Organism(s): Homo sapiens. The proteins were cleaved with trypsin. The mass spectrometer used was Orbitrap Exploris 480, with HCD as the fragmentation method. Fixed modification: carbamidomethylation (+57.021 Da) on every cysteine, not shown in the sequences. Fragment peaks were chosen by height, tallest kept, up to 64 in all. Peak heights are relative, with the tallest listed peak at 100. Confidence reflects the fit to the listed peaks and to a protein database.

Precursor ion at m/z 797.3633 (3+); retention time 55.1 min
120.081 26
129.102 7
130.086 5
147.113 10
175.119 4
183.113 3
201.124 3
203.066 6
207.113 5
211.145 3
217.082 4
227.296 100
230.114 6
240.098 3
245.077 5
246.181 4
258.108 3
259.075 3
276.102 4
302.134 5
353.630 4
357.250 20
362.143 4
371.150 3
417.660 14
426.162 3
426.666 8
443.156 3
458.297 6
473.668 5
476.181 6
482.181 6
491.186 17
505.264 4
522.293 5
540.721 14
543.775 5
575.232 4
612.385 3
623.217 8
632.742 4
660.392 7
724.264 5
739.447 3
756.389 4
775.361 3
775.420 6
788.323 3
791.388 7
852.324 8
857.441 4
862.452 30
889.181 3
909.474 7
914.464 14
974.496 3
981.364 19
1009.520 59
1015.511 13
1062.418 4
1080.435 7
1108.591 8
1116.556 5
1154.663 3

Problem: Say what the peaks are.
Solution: [(147.113, "y1"), (357.250, "y3"), (458.297, "y4"), (660.392, "y6"), (775.420, "y7"), (862.452, "y8"), (1009.520, "y9"), (505.264, "y9^2"), (1108.591, "y10"), (276.102, "b2"), (476.181, "b4"), (623.217, "b5"), (724.264, "b6"), (852.324, "b7"), (981.364, "b8"), (1080.435, "b9"), (129.102, "y1-H2O"), (130.086, "y1-NH3"), (259.075, "b2-NH3"), (788.323, "b7-CH4SO"), (1062.418, "b9-H2O"), (203.066, "int. SD"), (211.145, "int. PI"), (217.082, "int. DT"), (230.114, "int. TQ"), (240.098, "int. QE-H2O"), (258.108, "int. QE"), (302.134, "int. VSD"), (120.081, "imm(F)")]

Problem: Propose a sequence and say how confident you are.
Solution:
1. M[Oxidation]QEAM[Oxidation]TQEVSDVFSDTTTPIK - 0.99

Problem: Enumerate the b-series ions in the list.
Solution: b2, b4, b5, b6, b7, b8 and b9.

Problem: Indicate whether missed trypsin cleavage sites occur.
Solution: No missed sites.

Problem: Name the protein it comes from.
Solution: Vinculin (VCL, P18206), residues 587 to 607.